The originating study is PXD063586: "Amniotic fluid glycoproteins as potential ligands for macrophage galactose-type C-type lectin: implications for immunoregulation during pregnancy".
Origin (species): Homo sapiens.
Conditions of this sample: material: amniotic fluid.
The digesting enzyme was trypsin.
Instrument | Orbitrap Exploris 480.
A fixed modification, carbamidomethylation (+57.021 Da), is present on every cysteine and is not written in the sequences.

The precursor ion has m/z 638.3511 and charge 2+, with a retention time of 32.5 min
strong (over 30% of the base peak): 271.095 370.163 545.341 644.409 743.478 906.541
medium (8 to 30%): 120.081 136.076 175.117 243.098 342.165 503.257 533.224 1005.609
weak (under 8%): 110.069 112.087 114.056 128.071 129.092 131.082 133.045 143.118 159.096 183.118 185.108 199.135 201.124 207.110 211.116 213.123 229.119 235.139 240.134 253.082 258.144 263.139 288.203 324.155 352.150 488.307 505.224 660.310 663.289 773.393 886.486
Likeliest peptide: (+26.02)-EDVYVVGTVLR
Certainty: 90%
Close rivals: -
Calculated mass: 1274.6871 Da
Precursor mass error: +0.5 ppm
Bond coverage: 7 of 10
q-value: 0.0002
Species: Homo sapiens
Measured neutral mass: 1274.688 Da
Order not fixed by the main ion series: E1-D2, G7-V9
Ions assigned:
  271.095 b2
  906.541 y8
  644.409 y6
  743.478 y7
  370.163 b3
  545.341 y5
  243.098 a2
  1005.609 y9
  136.076 imm Y
  533.224 b4
  175.117 y1
  342.165 a3
  201.124 internal-TV
  263.139 internal-VY
  240.134 internal-VGT-18
  352.150 b3-18
  128.071 a1
  288.203 y2
  253.082 b2-18
  258.144 internal-VGT
  112.087 imm R-17